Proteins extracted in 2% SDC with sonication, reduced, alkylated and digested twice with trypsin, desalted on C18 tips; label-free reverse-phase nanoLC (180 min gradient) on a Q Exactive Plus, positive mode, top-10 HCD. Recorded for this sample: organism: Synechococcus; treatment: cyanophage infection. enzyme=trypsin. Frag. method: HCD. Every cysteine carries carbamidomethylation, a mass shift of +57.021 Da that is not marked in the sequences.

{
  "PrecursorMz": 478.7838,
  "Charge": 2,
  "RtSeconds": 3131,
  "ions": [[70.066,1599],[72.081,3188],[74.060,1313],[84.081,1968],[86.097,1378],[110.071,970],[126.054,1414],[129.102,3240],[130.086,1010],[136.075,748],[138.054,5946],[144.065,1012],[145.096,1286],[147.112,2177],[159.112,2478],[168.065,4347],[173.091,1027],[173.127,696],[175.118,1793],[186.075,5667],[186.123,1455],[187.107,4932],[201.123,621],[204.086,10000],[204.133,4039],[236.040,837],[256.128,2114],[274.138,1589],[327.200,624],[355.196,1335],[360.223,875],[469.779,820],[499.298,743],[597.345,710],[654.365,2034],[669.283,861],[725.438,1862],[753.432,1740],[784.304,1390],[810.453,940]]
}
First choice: RGQVGVGVGK
Estimated probability: 85%
Modifications: none
Formula: C40H73N15O12
Mass error: -3.4 ppm
Matched intensity: 37%
Bonds covered: 4 of 9
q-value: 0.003
Precursor neutral mass: 955.553 Da
Specificity: one end was not made by the enzyme
Residues whose order the peaks leave open: R1-V6
Matched peaks: 72.081 immonium V | 84.081 immonium K-NH3 | 129.102 y1-H2O | 130.086 y1-NH3 | 147.112 y1 | 186.123 y2-H2O | 187.107 y2-NH3 | 204.133 y2 | 360.223 y4 | 469.779 precursor-H2O++ | 597.345 b6 | 654.365 b7 | 725.438 a8 | 753.432 b8 | 810.453 b9